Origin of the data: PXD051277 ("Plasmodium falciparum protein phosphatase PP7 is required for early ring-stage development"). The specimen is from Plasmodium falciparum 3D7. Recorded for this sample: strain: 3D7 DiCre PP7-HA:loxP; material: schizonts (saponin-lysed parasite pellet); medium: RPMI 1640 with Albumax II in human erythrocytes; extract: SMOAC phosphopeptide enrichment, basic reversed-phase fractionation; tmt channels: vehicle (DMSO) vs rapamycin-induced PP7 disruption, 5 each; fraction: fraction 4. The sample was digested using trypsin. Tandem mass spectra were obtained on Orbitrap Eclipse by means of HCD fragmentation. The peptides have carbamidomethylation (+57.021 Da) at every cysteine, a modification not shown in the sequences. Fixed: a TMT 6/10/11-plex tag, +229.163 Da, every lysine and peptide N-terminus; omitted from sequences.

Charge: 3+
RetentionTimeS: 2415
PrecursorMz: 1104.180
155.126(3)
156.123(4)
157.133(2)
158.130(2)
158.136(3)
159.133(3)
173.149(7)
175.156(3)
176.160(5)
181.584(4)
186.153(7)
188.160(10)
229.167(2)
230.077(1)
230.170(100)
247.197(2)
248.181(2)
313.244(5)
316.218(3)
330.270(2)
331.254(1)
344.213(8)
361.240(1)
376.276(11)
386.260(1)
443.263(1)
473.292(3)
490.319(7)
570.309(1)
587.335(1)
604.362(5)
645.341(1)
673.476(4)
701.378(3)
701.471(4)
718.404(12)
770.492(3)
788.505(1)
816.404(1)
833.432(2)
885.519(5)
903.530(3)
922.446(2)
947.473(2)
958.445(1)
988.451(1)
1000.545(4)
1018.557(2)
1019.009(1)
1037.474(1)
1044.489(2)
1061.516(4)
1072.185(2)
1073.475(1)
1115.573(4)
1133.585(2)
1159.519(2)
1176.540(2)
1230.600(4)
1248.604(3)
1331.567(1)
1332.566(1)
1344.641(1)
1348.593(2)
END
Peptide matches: {"NKSDDDDNY[+79.9663]KGDDNNDNNNK": "55%", "NKS[+79.9663]DDDDNYKGDDNNDNNNK": "45%"}
Same sequence; the site is what is uncertain.
From protein: Pre-mRNA-processing-splicing factor 8, putative (PF3D7_0405400, Q8I1X5); Protein positions: 886-905; Neutral mass: 3309.518 Da
Peak labels for the leading candidate: 230.170: whole tag; 316.218: a(1); 344.213: b(1); 376.276: y(1); 443.263: b(4)-H2O++; 473.292: y(2)-NH3; 490.319: y(2); 587.335: y(3)-NH3; 604.362: y(3); 645.341: internal KGDD; 673.476: a(2); 701.378: y(4)-NH3; 701.471: b(2); 718.404: y(4); 770.492: b(3)-H2O; 788.505: b(3); 816.404: y(5)-NH3; 833.432: y(5); 885.519: b(4)-H2O; 903.530: b(4); 947.473: y(6); 1000.545: b(5)-H2O; 1018.557: b(5); 1044.489: y(7)-NH3; 1061.516: y(7); 1115.573: b(6)-H2O; 1133.585: b(6); 1159.519: y(8)-NH3; 1176.540: y(8); 1230.600: b(7)-H2O; 1248.604: b(7); 1331.567: y(10)-NH3; 1332.566: y(10)-NH3 iso1; 1344.641: b(8)-H2O; 1348.593: y(10)